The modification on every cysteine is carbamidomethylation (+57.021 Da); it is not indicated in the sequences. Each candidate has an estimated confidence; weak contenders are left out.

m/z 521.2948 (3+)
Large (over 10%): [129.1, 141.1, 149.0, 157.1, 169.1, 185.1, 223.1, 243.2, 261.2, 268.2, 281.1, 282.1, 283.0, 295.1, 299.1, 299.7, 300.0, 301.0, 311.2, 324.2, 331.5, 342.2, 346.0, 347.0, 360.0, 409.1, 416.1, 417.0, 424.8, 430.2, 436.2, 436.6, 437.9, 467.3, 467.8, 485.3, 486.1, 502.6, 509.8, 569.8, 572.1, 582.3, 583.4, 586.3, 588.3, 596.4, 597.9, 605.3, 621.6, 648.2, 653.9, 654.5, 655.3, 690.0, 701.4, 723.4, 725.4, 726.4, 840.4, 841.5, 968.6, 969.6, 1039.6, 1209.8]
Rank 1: LAAPAVAKN(+0.98)HVDINK
Match probability: 95%
Modified residues: deamidation on N9; Molecular formula: C69H116N20O21; Error: +0.1 ppm; Backbone bonds with an ion: 10 of 14; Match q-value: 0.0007; Neutral mass: 1560.863 Da
What each peak is: [(261.2, "y2"), (588.3, "y5"), (295.1, "y5++"), (725.4, "y6"), (840.4, "y7"), (281.1, "y7+++"), (968.6, "y8"), (485.3, "y8++"), (1039.6, "y9"), (569.8, "y10++"), (1209.8, "y11"), (605.3, "y11++"), (653.9, "y12++"), (436.6, "y12+++"), (185.1, "b2"), (243.2, "y2-H2O"), (157.1, "a2"), (586.3, "b12-H2O++ or b12-NH3++"), (726.4, "y6 M+1")]

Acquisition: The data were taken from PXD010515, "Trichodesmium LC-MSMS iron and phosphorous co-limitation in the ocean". The biological material was derived from Trichodesmium erythraeum IMS101. Proteins were cut into peptides with trypsin. The instrument in this experiment was Orbitrap Fusion. Fragments were measured at unit resolution, so match them within 0.5 m/z.